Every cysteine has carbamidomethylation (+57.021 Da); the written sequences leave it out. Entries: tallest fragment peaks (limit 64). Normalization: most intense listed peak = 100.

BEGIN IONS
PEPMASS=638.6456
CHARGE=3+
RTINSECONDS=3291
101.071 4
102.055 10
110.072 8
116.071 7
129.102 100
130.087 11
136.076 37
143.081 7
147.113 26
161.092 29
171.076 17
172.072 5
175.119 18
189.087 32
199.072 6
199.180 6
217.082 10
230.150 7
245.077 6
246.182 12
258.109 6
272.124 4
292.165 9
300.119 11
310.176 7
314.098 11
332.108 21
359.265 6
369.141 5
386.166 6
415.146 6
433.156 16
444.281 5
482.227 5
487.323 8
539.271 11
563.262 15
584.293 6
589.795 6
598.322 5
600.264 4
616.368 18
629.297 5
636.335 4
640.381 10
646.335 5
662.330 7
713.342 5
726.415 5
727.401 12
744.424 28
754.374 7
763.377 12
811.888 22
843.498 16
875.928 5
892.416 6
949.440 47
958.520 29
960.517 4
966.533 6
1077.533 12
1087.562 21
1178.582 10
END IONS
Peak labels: y_1 175.119, y_4 563.262, y_5 662.330, y_6 763.377, y_7 892.416, y_8 949.440, y_9 1077.533, y_9++ 539.271, y_10 1178.582, y_10++ 589.795, y_11++ 646.335, y_13++ 754.374, y_14++ 811.888, y_15++ 875.928, y_15+++ 584.293, b_2 292.165, DSE-H2O internal 314.098, DSE internal 332.108, imm. E 102.055, imm. Y 136.076
Proposed sequence: YKDSELTKGETVCIDR
Est. probability: 99%
Modifications: only the fixed ones | Chemical formula: C80H132N22O30S | Precursor error: -2.6 ppm | Intensity explained: 34% | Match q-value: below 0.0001 | Source protein: Mitochondrial import inner membrane translocase subunit (DPMN_011258, A0A9D4N080) | Neutral mass: 1912.915 Da | Residues whose order the peaks leave open: S4-E5, C13-D15

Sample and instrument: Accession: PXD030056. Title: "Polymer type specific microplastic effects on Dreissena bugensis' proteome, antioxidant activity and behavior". Organism: Dreissena rostriformis bugensis. Recorded for this sample: material: digestive gland. The proteins had been digested by trypsin. Instrument of acquisition: Q Exactive HF-X.